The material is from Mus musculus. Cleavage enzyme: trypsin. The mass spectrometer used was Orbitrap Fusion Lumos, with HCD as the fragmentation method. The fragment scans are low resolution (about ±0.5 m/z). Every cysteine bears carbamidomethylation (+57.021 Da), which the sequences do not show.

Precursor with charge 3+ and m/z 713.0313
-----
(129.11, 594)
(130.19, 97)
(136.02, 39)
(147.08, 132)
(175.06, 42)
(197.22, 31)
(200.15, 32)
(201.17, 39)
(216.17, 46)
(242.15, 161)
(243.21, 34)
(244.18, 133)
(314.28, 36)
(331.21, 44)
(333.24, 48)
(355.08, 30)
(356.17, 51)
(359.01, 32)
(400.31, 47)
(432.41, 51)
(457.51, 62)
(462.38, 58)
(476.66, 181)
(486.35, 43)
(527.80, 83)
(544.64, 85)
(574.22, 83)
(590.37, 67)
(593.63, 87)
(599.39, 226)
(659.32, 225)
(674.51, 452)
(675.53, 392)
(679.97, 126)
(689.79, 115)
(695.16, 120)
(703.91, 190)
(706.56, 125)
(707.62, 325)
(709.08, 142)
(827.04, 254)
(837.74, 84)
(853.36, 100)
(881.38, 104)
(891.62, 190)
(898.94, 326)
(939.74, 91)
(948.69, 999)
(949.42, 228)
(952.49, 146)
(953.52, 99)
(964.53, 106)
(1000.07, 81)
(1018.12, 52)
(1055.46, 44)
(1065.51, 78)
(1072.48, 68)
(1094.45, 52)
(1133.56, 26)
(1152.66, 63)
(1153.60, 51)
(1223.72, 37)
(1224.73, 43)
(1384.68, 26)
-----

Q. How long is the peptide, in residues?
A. Peptide length = 19 residues.

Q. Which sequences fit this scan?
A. LKNEGENEASLAQYKESVK
Estimated confidence: confident

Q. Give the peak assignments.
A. {"948.69": "y17++", "129.11": "y1-H2O", "827.04": "y15++", "891.62": "y16++", "476.66": "y8++", "242.15": "b2", "952.49": "y8", "147.08": "y1", "881.38": "y7", "953.52": "y8 13C", "593.63": "b11++", "527.80": "b10-H2O++", "1065.51": "y9", "1072.48": "b10", "590.37": "y5", "1152.66": "y10", "462.38": "y4", "356.17": "b3", "1153.60": "y10 13C", "333.24": "y3", "1055.46": "b10-NH3", "136.02": "Y immonium", "1223.72": "y11", "1384.68": "b13"}